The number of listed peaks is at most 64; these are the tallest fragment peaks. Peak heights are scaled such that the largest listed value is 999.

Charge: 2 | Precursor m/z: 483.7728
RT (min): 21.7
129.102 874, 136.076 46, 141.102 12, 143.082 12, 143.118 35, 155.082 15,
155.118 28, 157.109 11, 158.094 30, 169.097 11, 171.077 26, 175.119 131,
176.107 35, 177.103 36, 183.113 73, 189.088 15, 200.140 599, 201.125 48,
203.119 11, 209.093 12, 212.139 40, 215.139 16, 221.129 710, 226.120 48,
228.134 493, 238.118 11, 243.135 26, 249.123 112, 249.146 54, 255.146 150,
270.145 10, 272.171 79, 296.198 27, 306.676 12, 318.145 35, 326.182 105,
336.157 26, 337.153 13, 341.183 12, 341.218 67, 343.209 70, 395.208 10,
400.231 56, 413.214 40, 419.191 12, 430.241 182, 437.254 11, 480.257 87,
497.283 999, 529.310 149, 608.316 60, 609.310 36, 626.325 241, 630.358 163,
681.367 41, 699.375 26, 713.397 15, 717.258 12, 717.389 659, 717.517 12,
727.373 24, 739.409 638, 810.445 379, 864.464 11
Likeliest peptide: [Carbamidomethyl]-VAIEPGAPR
Est. probability: 90%
PTMs: carbamidomethylation on the N-terminus
Chemical formula: C42H71N13O13
Bond coverage: 8 of 8
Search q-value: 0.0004
Protein: Sorbitol dehydrogenase (SORD, Q00796)
Position in protein: 92-100
Organism: Homo sapiens
Observed mass: 965.531 Da
Residues whose order the peaks leave open: none
What each peak is:
  129.10 a1
  141.10 internal-AP-CO
  155.08 internal-PG
  157.11 y1-H2O
  158.09 y1-NH3
  169.10 internal-AP
  175.12 y1
  200.14 a2
  215.14 internal-IE-CO
  226.12 internal-PGA
  228.13 b2
  243.14 internal-IE
  249.15 y5^2
  255.15 y2-NH3
  272.17 y2
  326.18 y3-NH3
  341.22 b3
  343.21 y3
  400.23 y4
  480.26 y5-NH3
  497.28 y5
  608.32 y6-H2O
  626.33 y6
  739.41 y7
  810.45 y8

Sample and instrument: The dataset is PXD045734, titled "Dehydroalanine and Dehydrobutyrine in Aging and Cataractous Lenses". Sampled organism(s): Homo sapiens. Conditions of this sample: material: lens fiber cells; extract: urea-insoluble fraction. Digestion was done with trypsin. MS instrument: Q Exactive | fragmentation: HCD.